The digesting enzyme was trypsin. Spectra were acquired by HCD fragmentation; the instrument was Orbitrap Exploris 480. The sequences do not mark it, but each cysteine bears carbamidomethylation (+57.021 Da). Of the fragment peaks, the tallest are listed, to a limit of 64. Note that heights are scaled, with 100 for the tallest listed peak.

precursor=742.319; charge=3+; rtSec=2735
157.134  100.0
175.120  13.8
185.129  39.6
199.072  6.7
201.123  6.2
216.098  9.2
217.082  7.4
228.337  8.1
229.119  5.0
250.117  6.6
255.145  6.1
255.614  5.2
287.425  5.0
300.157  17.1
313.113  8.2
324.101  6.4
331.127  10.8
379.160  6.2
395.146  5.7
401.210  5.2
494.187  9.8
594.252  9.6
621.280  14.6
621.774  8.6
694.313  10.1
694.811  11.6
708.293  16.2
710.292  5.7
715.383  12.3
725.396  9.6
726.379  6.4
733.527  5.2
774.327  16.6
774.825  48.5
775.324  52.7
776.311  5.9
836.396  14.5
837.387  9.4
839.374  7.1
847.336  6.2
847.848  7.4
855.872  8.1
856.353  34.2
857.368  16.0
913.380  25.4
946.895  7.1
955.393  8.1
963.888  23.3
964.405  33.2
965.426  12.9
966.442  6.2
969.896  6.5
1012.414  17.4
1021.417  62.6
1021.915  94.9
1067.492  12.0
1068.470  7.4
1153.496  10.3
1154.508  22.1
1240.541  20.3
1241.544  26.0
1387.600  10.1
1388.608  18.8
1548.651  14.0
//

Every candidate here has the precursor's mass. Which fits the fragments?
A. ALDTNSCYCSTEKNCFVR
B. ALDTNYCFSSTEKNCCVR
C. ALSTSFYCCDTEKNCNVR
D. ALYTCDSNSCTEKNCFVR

Answer: B, ALDTNYCFSSTEKNCCVR. Ion types: b and y; matched: 5 for A, 14 for B, 2 for C and 3 for D.

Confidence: 99%
Ions assigned:
a2 157.13
y1 175.12
b2 185.13
b3 300.16
DTN-H2O internal 313.11
DTN internal 331.13
b4 401.21
DTNY internal 494.19
y4 594.25
y11^2 694.31
y11^2 isotope 694.81
y5 708.29
y12^2 774.33
y6 836.40
y13-NH3^2 847.34
y13^2 855.87
y7 965.43
y16-NH3^2 1012.41
y17-H2O^2 1068.47
y9 1153.50
y10 1240.54
y10 isotope 1241.54
y11 1387.60